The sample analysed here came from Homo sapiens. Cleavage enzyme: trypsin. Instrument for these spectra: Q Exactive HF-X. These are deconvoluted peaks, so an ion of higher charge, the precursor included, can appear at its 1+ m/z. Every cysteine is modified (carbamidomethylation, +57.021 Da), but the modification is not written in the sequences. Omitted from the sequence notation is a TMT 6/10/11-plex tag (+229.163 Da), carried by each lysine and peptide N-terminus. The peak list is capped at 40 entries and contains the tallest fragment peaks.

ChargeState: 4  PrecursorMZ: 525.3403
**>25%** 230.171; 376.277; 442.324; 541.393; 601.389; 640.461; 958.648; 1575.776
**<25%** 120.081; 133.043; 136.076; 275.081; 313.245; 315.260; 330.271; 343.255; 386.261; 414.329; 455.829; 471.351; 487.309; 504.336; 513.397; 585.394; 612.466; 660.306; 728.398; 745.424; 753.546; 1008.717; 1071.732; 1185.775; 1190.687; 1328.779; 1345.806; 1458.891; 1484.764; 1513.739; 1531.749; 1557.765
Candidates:
  LVVVLCNLKPQK: 0.99
PTMs: only the fixed ones
Formula: C88[13C]12H175N20[15N]3O22S
Calculated monoisotopic mass: 2097.3316 Da
Backbone bonds with an ion: 11 of 11
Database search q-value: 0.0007
From protein: Tyrosine--tRNA ligase, cytoplasmic (YARS1, P54577)
Species: Homo sapiens
Observed mass: 2097.332 Da
Residues whose order the peaks leave open: none
Peaks accounted for: 133.043 Imm-C(cam), 230.171 cleaved tag, 275.081 internal CN, 315.260 a_1, 343.255 b_1, 376.277 y_1, 414.329 a_2, 442.324 b_2, 471.351 internal LK, 487.309 y_2-NH3, 504.336 y_2, 513.397 a_3, 541.393 b_3, 585.394 internal NLK, 601.389 y_3, 612.466 a_4, 640.461 b_4, 745.424 internal CNLK, 753.546 b_5, 958.648 y_4, 1071.732 y_5, 1185.775 y_6, 1328.779 y_7-NH3, 1345.806 y_7, 1458.891 y_8